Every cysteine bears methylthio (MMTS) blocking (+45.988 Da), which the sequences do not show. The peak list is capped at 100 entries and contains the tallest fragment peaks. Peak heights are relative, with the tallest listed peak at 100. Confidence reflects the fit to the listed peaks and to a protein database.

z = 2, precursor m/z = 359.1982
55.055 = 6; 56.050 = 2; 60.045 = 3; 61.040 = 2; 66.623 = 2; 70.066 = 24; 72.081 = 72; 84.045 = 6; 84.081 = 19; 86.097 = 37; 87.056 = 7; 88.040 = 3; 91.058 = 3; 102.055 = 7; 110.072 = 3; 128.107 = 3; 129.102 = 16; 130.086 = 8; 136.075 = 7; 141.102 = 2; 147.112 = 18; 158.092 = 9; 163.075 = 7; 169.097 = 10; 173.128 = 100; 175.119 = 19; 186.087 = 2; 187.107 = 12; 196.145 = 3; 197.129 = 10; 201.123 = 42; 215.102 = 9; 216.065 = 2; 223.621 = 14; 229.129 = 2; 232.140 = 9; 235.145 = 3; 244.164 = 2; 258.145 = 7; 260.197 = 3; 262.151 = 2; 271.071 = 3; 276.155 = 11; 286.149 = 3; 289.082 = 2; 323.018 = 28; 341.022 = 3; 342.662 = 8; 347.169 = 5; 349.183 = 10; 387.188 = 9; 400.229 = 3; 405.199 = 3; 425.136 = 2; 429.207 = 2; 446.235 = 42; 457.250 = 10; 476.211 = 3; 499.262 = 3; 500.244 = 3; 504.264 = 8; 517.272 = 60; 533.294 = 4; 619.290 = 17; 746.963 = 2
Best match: SIAPSSR (confidence 99%)
Formula: C29H52N10O11; Theoretical neutral mass: 716.3817 Da; Mass error: +0.2 ppm; Matched intensity: 50%; Cleavages seen: 5 of 6
Fragment assignments:
- 60.05: a1
- 70.07: immonium P
- 86.10: immonium L/I
- 141.10: AP-CO internal
- 158.09: y1-NH3
- 169.10: AP internal
- 173.13: a2
- 175.12: y1
- 201.12: b2
- 223.62: y4++
- 244.16: a3
- 262.15: y2
- 349.18: y3
- 429.21: y4-NH3
- 446.24: y4
- 499.26: y5-H2O
- 500.24: y5-NH3
- 517.27: y5

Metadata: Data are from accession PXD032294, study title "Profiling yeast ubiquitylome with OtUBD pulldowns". The sample analysed here came from Saccharomyces cerevisiae. Yeast grown in YPD to mid-log phase and lysed by cryogrinding with NEM. Lysate was native or urea-denatured, then pulled down with OtUBD or control resin and eluted with glycine pH 2.5. Proteins were MMTS-alkylated, trypsin-digested and analysed by LC-MS/MS on a Q Exactive. Cleaved with trypsin. Spectra from Q Exactive.